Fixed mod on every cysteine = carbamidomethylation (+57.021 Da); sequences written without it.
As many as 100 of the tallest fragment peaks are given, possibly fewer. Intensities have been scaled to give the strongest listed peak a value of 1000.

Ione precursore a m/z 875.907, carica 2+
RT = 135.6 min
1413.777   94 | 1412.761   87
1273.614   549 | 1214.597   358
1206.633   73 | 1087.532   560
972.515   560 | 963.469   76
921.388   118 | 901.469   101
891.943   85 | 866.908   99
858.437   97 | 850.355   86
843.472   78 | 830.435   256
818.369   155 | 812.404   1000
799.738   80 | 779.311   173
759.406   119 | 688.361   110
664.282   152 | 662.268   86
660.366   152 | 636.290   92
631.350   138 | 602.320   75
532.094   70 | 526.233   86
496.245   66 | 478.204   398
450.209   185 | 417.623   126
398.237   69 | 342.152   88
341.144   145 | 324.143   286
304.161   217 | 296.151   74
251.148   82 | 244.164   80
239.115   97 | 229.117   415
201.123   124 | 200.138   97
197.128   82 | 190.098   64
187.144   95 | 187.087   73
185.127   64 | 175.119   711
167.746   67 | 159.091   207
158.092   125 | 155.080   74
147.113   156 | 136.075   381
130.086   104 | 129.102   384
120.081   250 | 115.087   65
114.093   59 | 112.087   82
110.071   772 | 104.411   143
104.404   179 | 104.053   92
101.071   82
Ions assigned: imm. H = 110.071 | y1 = 175.119 | y10 = 972.515 | y11 = 1087.532 | y12 = 1273.614 | b5 = 478.204 | int(HW) = 324.143 | y8 = 830.435 | y2 = 304.161 | imm. W = 159.091 | a5 = 450.209 | b7 = 779.311 | y16-H2O++ = 818.369 | b6 = 664.282 | b4 = 341.144 | y1-NH3 = 158.092 | y7 = 759.406 | b9 = 921.388 | y6 = 688.361 | y9 = 901.469 | parent-H2O++ = 866.908 | a6 = 636.290 | b8 = 850.355 | imm. R-NH3 = 112.087 | int(HW-CO) = 296.151 | b2 = 155.080 | int(AL) = 185.127
Assignment: PGGEHWDAAAAALAEER
Probability: 99%
Mods: none
Formula: C75H111N23O26
Share of listed intensity explained: 51%
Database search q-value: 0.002
Protein match: Carboxymethylenebutenolidase (L490_2525, A0ABR4RD68)
Protein positions: 203-219
Order not shown by the fragments: P1-G2, G3-E4, A12-E15

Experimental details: The material is from Bordetella bronchiseptica. The sample: material: cells; medium: Stainer-Scholte medium. Digestion protease: trypsin. Mass spectrometer: Q Exactive.